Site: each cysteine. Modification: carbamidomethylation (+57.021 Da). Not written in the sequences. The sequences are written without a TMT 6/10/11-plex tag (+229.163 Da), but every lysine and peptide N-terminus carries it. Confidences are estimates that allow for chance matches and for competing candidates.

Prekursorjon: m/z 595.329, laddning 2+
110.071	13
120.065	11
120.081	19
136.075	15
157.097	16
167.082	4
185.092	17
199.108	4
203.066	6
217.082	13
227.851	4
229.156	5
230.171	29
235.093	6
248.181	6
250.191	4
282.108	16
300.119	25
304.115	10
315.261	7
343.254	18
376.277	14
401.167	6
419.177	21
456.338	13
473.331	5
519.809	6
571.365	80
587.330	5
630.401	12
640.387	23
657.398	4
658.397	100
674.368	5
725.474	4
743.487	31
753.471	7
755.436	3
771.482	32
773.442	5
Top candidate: LLDSLPSDT, high
Elemental formula: C49[13C]4H89N10[15N]O19 | Calculated mass: 1188.6441 Da | Cleavages seen: 7 of 8 | Protein: Plasma protease C1 inhibitor (SERPING1, P05155) | Species: Homo sapiens | Cleavage: one end was not made by the enzyme | Stretches of unproven order: P6-S7
Peaks accounted for:
110.071	13 [none]
120.065	11 [y1+]
120.081	19 [none]
136.075	15 [none]
157.097	16 [int PS-CO]
167.082	4 [int PS-H2O]
185.092	17 [int PS]
199.108	4 [none]
203.066	6 [int DS]
217.082	13 [y2-H2O+]
227.851	4 [none]
229.156	5 [none]
230.171	29 [tag ion]
235.093	6 [y2+]
248.181	6 [none]
250.191	4 [none]
282.108	16 [int PSD-H2O]
300.119	25 [int PSD]
304.115	10 [y3-H2O+]
315.261	7 [a1+]
343.254	18 [b1+]
376.277	14 [none]
401.167	6 [y4-H2O+]
419.177	21 [y4+]
456.338	13 [b2+]
473.331	5 [none]
519.809	6 [none]
571.365	80 [b3+]
587.330	5 [none]
630.401	12 [a4+]
640.387	23 [b4-H2O+]
657.398	4 [none]
658.397	100 [b4+]
674.368	5 [none]
725.474	4 [none]
743.487	31 [a5+]
753.471	7 [b5-H2O+]
755.436	3 [none]
771.482	32 [b5+]
773.442	5 [none]

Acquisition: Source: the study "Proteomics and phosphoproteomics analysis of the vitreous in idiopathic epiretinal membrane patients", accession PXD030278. The biological material was derived from Homo sapiens. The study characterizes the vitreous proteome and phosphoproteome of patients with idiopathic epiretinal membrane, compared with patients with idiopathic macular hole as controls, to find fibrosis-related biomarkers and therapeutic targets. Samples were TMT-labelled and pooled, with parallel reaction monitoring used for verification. Recorded for this sample: material: vitreous humor. Enzymatic digestion was performed using trypsin. MS/MS on Orbitrap Exploris 480, fragmentation by HCD.